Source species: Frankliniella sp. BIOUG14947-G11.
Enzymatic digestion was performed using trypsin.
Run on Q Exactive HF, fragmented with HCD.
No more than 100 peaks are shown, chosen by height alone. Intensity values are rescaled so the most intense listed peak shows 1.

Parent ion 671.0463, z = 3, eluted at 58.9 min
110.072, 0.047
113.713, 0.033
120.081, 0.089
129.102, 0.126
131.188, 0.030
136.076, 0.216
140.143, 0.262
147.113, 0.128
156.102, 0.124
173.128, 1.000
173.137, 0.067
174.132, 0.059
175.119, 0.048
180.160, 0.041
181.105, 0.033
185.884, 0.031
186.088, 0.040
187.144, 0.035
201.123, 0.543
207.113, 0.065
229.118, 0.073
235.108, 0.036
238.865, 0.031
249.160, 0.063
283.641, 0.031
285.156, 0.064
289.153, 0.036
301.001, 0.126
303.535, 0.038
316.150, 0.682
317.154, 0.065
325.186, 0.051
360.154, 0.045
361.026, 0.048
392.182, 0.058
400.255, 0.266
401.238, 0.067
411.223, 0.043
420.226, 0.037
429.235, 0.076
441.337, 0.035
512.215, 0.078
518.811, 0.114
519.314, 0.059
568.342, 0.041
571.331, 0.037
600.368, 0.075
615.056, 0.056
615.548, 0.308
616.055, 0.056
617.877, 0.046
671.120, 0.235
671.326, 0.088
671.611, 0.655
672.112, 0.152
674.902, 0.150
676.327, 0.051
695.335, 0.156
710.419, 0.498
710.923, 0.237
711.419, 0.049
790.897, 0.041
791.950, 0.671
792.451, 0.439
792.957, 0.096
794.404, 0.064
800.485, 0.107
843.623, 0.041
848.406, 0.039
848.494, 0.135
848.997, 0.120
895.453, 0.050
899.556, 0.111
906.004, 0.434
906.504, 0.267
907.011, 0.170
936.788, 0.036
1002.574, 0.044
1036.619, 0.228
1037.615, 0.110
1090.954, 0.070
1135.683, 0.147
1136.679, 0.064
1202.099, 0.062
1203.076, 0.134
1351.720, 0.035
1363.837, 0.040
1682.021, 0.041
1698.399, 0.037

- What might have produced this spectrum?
  SLDLYANVVHVK(lac)SLPGVK
Match confidence: 0.90

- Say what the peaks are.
  110.072 -> immonium H | 129.102 -> y1-H2O | 136.076 -> immonium Y | 147.113 -> y1 | 173.128 -> a2 | 174.132 -> a2 isotope | 186.088 -> int(AN) | 201.123 -> b2 | 207.113 -> int(YA-CO) | 229.118 -> int(LD) | 235.108 -> int(YA) | 285.156 -> int(ANV) | 316.150 -> b3 | 317.154 -> b3 isotope | 392.182 -> int(DLY) | 400.255 -> y4 | 401.238 -> a4 | 411.223 -> b4-H2O | 429.235 -> b4 | 518.811 -> y9 2+ | 519.314 -> y9 2+ isotope | 568.342 -> y10 2+ | 600.368 -> y6 | 617.877 -> y11 2+ | 674.902 -> y12 2+ | 710.419 -> y13 2+ | 710.923 -> y13 2+ isotope | 711.419 -> y13 2+ 2nd isotope | 791.950 -> y14 2+ | 792.451 -> y14 2+ isotope | 792.957 -> y14 2+ 2nd isotope | 800.485 -> y7 | 848.494 -> y15 2+ | 848.997 -> y15 2+ isotope | 899.556 -> y8 | 906.004 -> y16 2+ | 906.504 -> y16 2+ isotope | 907.011 -> y16 2+ 2nd isotope | 1036.619 -> y9 | 1037.615 -> y9 isotope | 1135.683 -> y10 | 1136.679 -> y10 isotope

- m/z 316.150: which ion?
  What appears at m/z 316.150 is b3, namely the first 3 residues (SLD), charge 1+.